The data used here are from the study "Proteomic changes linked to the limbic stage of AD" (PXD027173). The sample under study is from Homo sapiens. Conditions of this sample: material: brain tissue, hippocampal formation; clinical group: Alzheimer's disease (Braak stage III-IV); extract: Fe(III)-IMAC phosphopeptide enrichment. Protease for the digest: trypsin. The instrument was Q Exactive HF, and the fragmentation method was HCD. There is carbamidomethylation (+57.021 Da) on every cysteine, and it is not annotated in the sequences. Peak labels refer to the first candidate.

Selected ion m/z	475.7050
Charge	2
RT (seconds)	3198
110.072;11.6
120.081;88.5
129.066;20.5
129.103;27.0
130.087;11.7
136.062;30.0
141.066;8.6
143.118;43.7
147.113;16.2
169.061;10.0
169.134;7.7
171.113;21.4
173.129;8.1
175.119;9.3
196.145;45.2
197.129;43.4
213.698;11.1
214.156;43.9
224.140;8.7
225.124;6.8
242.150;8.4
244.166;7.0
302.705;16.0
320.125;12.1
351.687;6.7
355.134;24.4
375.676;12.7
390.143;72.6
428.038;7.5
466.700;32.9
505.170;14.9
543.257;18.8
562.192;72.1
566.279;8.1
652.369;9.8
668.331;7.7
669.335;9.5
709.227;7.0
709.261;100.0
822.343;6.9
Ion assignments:
709.261 y5
120.081 imm(F)
390.143 y2
562.192 y4
214.156 a2
466.700 p-H2O++
129.103 y1-H2O
355.134 y5++
543.257 b5-H2O
147.113 y1
505.170 y3
320.125 internal FGD
130.087 y1-NH3
224.140 b2-H2O
242.150 b2
822.343 y6
225.124 b2-NH3
Peptide call: QIFGDY[+79.9663]K
Assignment confidence: very high, 99%
Modified residues: phosphorylation on Y6
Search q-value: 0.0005
From protein: Myelin proteolipid protein (PLP1, P60201)
Location: 99-105
Neutral mass: 949.395 Da
Stretches of unproven order: none